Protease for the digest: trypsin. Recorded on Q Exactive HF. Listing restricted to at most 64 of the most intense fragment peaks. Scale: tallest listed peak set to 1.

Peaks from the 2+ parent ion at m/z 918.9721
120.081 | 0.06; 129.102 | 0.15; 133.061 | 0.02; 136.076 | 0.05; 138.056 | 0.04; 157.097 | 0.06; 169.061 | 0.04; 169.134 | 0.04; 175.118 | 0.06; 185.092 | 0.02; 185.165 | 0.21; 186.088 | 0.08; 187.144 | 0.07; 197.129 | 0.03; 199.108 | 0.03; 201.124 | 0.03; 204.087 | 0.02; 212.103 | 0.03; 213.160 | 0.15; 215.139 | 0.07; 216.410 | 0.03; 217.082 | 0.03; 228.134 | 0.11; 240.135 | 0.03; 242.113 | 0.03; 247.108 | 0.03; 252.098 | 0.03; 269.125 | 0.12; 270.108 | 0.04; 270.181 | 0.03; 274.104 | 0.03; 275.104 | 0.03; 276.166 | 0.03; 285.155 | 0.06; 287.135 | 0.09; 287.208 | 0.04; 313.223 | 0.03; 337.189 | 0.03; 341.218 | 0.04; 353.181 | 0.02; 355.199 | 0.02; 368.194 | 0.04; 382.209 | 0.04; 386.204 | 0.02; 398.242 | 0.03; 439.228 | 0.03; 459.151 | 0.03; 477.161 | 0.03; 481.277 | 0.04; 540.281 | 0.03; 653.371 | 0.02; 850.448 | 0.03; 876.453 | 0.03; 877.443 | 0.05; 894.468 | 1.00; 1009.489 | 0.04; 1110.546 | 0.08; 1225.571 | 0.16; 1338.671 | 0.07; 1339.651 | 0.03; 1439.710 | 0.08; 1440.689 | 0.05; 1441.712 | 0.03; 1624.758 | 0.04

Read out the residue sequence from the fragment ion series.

With m/z 918.9721 and charge 2+, the precursor has a neutral mass of 1835.930 Da.

Series: y; read from: C-terminus; start: water plus a proton (19.018):
y1 175.118: +156.100 = R
y2 276.166: +101.048 = T
y3 439.228: +163.062 = Y
y4 540.281: +101.053 = T
y5 653.371: +113.090 = L/I
y? 894.468: +241.097 = a gap, left open
y? 1009.489: +115.021 = D
y? 1110.546: +101.057 = T
y? 1225.571: +115.025 = D
y? 1338.671: +113.100 = L/I
y? 1439.710: +101.039 = T
Remainder from the last y ion to MH+: 397.23 = a gap, left open

b ions: N-terminus first, starting mass one proton (1.007):
b2 213.160: +212.153 = a mass that would fit L/I + V
b3 270.181: +57.021 = G
b4 398.242: +128.061 = Q

Sequence with mass gaps: {212.153}GQTLDTD{241.097}LTYTR. Read L as L or I.

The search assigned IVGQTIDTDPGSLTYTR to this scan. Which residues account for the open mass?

- IV: calculated 212.152, observed 212.153
- PGS: calculated 241.106, observed 241.097
Its calculated mass is 1835.927 Da, and the precursor gives 1835.930.

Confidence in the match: near certain, 99%
Peak annotations: 129.102 = internal VG-28; 136.076 = imm. Y; 157.097 = internal VG; 175.118 = y1; 185.165 = a2; 186.088 = internal GQ; 187.144 = internal TI-28; 197.129 = internal TI-18; 201.124 = internal SL; 213.160 = b2; 215.139 = internal TI; 217.082 = internal DT; 242.113 = internal PGS; 269.125 = internal GQT-18; 270.108 = internal DPG; 270.181 = b3; 276.166 = y2; 285.155 = internal VGQ; 287.135 = internal GQT; 355.199 = internal PGSL; 386.204 = internal VGQT; 398.242 = b4; 439.228 = y3; 481.277 = b5-18; 540.281 = y4; 653.371 = y5; 876.453 = y8-18; 877.443 = y8-17; 894.468 = y8; 1009.489 = y9; 1110.546 = y10; 1225.571 = y11; 1338.671 = y12; 1439.710 = y13; 1624.758 = y15